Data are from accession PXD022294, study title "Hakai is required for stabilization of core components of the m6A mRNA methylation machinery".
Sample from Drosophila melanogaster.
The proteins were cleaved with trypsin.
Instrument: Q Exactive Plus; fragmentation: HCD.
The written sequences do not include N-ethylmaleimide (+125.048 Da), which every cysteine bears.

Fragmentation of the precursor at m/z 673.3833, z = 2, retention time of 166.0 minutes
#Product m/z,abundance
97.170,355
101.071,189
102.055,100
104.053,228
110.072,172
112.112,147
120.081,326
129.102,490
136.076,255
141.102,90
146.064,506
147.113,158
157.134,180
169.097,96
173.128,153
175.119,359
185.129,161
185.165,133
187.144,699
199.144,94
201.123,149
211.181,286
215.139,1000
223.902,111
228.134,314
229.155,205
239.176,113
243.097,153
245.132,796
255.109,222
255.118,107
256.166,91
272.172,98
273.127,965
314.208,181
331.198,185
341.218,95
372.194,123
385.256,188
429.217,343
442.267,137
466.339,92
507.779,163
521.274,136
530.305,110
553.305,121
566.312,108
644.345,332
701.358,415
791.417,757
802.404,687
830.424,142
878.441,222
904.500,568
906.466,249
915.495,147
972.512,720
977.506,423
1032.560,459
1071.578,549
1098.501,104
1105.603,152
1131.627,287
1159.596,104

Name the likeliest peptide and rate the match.
TLVQLFNGGLQR
Assignment confidence: confident

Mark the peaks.
175.119 is y1; 530.305 is y5; 644.345 is y6; 791.417 is y7; 904.500 is y8; 1032.560 is y9; 1131.627 is y10; 566.312 is y10++; 215.139 is b2; 314.208 is b3; 442.267 is b4; 187.144 is a2; 228.134 is int(GGL); 341.218 is int(LVQ); 101.071 is imm Q; 120.081 is imm F

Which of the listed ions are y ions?
y1, y5, y6, y7, y8, y9 and y10.

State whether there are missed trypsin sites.
No missed sites.